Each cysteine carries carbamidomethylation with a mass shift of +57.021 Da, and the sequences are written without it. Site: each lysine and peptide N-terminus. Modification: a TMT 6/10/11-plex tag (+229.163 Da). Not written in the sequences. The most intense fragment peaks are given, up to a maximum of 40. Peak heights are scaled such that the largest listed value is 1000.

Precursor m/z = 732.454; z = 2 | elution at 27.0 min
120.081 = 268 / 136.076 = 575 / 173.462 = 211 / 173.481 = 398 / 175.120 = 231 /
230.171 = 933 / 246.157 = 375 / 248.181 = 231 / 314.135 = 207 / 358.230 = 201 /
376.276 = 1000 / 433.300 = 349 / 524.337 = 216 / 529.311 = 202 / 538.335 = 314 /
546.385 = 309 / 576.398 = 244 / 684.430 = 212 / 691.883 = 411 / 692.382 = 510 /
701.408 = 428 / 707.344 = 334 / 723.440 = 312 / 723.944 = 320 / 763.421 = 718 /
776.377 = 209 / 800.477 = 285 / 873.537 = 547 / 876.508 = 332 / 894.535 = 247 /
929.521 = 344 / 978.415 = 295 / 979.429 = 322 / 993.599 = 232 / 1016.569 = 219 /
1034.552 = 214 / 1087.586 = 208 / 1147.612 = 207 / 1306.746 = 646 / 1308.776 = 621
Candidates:
#1 QLVNVSAFK, 0.99
Molecular formula: C62[13C]8H116N14[15N]2O17
Theoretical neutral mass: 1462.8913 Da
Bond coverage: 5 of 8
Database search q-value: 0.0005
From protein: NAD(P)-binding domain-containing protein (CHLRE_16g672050v5, A8J3E5)
Location: 19-27
Measured neutral mass: 1462.893 Da
Stretches of unproven order: V5-F8
Ion assignments: 376.276: y1 | 894.535: y6 | 993.599: y7 | 358.230: b1 | 684.430: b4 | 876.508: y6-H2O | 723.440: p-H2O++ | 723.944: p-NH3++ | 120.081: immonium F | 230.171: whole tag

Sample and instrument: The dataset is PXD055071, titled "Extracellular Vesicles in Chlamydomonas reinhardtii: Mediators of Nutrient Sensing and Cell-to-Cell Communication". The sample comes from Chlamydomonas reinhardtii. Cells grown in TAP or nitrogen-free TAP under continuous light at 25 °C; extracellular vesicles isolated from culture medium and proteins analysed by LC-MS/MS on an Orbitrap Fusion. Sample details: material: extracellular vesicles from culture medium. Digestion protease: trypsin. The spectra come from Orbitrap Fusion, and fragmentation was by HCD.